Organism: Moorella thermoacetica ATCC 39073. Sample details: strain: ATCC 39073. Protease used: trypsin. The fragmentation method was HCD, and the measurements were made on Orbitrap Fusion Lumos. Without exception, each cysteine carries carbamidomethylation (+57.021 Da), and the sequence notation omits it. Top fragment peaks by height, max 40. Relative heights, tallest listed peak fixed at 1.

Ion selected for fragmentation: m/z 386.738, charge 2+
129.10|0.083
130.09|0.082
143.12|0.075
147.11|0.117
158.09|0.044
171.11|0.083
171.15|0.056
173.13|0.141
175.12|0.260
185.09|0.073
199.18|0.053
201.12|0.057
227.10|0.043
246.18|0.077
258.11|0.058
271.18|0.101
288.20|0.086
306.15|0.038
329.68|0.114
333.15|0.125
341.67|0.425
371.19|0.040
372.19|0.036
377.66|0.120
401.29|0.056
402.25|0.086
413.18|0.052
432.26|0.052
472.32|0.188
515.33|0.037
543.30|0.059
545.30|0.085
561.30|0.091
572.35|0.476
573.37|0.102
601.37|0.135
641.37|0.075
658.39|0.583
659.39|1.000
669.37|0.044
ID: LSGINIR
Assignment confidence: confident
Formula: C33H61N11O10
Monoisotopic mass: 771.4603 Da
Species: Moorella thermoacetica
Observed mass: 771.461 Da
Annotated peaks:
* 659.39 = y6
* 572.35 = y5
* 175.12 = y1
* 173.13 = a2
* 271.18 = y2-NH3
* 288.20 = y2
* 402.25 = y3
* 171.11 = int(GI)
* 143.12 = int(GI-CO)
* 641.37 = y6-H2O
* 201.12 = b2
* 158.09 = y1-NH3
* 515.33 = y4
* 372.19 = int(SGIN)